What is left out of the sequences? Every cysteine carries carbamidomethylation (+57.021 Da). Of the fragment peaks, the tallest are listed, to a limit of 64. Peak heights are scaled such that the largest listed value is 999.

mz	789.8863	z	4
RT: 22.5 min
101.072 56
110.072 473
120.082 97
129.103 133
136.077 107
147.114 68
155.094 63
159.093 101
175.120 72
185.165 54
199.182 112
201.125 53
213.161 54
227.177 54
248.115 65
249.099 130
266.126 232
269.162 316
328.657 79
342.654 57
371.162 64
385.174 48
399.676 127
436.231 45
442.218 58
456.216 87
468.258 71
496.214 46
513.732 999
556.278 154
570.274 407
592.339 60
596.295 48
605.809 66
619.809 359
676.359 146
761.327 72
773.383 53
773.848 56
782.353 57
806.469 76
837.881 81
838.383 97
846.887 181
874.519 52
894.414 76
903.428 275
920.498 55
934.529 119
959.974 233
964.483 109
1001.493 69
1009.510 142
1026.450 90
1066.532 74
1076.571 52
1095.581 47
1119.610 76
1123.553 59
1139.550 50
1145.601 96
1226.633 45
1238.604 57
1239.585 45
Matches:
- HQHGSHGGLDIVIIEQEDDSDRHLAQHL 99%
PTMs: none | Formula: C133H206N44O46 | Mass error: +0.9 ppm | Share of listed intensity explained: 74% | Protein match: Semenogelin-1 (SEMG1, P04279) | Protein positions: 426-453 | Observed mass: 3155.516 Da | Peptide ends: one end was not made by the enzyme
Ions assigned:
* 101.072 = imm(Q)
* 110.072 = imm(H)
* 185.165 = int IV-CO
* 199.182 = int II-CO
* 213.161 = int IV
* 227.177 = int II
* 248.115 = b2-H2O
* 249.099 = b2-NH3
* 266.126 = b2
* 269.162 = y2
* 342.654 = b6++
* 371.162 = b7++
* 385.174 = b3-H2O
* 399.676 = b8++
* 456.216 = b9++
* 468.258 = y4
* 513.732 = b10++
* 570.274 = b11++
* 596.295 = y10++
* 619.809 = b12++
* 676.359 = b13++
* 773.848 = y13-NH3++
* 782.353 = y13++
* 837.881 = y14-H2O++
* 838.383 = y14-NH3++
* 846.887 = y14++
* 874.519 = y7
* 894.414 = b9-NH3
* 903.428 = y15++
* 959.974 = y16++
* 964.483 = y26+++
* 1009.510 = y17++
* 1026.450 = b10
* 1076.571 = y9
* 1123.553 = y19++
* 1139.550 = b11
* 1238.604 = b12

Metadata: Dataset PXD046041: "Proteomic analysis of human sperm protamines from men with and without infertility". Sample from Homo sapiens. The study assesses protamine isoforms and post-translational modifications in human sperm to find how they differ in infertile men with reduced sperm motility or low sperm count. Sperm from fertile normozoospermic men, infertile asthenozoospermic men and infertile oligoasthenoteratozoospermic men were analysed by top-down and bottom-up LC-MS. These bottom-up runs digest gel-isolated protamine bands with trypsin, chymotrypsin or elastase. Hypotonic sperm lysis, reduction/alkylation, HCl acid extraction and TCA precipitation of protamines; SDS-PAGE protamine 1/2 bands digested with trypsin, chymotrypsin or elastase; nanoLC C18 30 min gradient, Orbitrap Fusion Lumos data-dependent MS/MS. Conditions of this sample: material: sperm; extract: acid-extracted protamines, gel bands of protamine 1 and 2. The protein sample was treated with trypsin for digestion. Recorded on Orbitrap Fusion Lumos.